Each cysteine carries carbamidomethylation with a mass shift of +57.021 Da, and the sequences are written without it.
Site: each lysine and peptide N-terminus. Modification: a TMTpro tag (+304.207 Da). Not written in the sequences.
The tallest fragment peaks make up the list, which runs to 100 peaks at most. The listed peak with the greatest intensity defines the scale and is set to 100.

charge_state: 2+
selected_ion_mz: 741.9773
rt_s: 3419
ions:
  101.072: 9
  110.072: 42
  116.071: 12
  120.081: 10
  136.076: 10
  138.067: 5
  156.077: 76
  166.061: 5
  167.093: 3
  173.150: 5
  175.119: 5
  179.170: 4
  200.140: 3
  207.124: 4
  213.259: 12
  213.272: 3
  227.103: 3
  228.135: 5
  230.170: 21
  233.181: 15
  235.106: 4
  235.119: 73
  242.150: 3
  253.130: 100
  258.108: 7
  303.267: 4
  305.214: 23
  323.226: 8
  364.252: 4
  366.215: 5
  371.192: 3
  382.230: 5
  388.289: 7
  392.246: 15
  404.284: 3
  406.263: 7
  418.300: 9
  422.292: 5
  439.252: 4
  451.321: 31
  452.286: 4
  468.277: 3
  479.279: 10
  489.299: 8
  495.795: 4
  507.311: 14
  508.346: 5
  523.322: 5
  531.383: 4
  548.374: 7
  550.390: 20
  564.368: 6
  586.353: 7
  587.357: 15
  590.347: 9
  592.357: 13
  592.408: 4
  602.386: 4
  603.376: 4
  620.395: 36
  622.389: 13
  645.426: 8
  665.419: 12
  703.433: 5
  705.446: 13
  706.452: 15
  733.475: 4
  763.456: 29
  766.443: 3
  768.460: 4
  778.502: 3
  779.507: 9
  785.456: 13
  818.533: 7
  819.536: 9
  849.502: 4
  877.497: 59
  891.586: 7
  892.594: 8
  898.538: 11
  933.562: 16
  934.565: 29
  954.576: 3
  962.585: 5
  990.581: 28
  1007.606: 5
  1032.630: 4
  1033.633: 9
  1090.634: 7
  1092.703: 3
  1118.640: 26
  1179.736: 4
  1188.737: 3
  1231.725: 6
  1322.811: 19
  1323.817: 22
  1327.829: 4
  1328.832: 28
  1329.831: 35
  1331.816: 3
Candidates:
- SSILLDVK: 90%
Modified residues: only the fixed ones | Precursor error: +5.8 ppm | Share of listed intensity explained: 15% | Cleavages seen: 7 of 7 | Order not fixed by the main ion series: none
Peaks accounted for:
- 451.32: y1
- 550.39: y2
- 665.42: y3
- 778.50: y4
- 891.59: y5
- 392.25: b1
- 479.28: b2
- 592.36: b3
- 705.45: b4
- 818.53: b5
- 933.56: b6
- 1032.63: b7
- 364.25: a1
- 564.37: a3
- 305.21: tag ion
- 892.59: y5 isotope

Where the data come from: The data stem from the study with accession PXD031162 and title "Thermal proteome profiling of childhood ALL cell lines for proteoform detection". organism=Homo sapiens. Conditions of this sample: material: cells; health: childhood B cell precursor acute lymphoblastic leukemia; extract: soluble protein after heat treatment; fraction: 55. The digest was prepared with trypsin. The mass spectrometer used was Q Exactive HF, with HCD as the fragmentation method.